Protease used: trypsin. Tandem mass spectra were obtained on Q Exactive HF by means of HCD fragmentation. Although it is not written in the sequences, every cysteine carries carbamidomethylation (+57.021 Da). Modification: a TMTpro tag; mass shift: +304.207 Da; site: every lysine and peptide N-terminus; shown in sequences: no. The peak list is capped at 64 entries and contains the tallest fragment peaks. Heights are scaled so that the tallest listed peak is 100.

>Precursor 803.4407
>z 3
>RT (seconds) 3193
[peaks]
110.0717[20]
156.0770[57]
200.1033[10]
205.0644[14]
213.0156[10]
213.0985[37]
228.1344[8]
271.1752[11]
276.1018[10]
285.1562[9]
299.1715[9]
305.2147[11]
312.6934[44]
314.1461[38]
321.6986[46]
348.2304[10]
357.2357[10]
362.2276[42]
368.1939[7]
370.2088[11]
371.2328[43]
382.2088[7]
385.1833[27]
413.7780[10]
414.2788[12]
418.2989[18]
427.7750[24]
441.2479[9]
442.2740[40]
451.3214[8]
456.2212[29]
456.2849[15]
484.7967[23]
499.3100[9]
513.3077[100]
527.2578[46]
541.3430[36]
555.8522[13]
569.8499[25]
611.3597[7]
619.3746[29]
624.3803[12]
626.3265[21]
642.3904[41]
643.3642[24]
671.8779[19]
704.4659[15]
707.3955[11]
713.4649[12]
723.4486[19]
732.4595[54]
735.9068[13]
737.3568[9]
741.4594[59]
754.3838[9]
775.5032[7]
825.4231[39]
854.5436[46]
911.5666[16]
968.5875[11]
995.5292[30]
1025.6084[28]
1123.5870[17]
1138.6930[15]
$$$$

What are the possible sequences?
HVTVIGGGLM[Oxidation]GAGIAQVAAATGH
Assignment confidence: confident

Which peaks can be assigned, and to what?
513.3077 = b8++, 741.4594 = b4, 156.0770 = y1, 854.5436 = b5, 527.2578 = y6, 321.6986 = b3++, 312.6934 = b3-H2O++, 371.2328 = b4++, 362.2276 = b4-H2O++, 642.3904 = b3, 442.2740 = b1, 825.4231 = y9, 314.1461 = y3, 213.0985 = y2, 541.3430 = b2, 995.5292 = y11, 456.2212 = y5, 1025.6084 = b8, 385.1833 = y4, 569.8499 = b9++, 643.3642 = b10++, 427.7750 = b5++, 484.7967 = b7++, 626.3265 = y7, 110.0717 = Imm-H, 671.8779 = b11++, 723.4486 = b4-H2O, 1123.5870 = y13, 911.5666 = b6, 1138.6930 = b9, 456.2849 = b6++, 205.0644 = internal M[Oxidation]G, 735.9068 = b13++, 713.4649 = a4, 624.3803 = b3-H2O, 414.2788 = a1, 707.3955 = b12++, 968.5875 = b7, 370.2088 = internal GIAQ, 271.1752 = b2++, 305.2147 = cleaved tag, 276.1018 = internal M[Oxidation]GA, 200.1033 = internal AQ, 754.3838 = y8, 285.1562 = internal IGGG, 737.3568 = y8-NH3, 299.1715 = internal AQV, 228.1344 = internal QV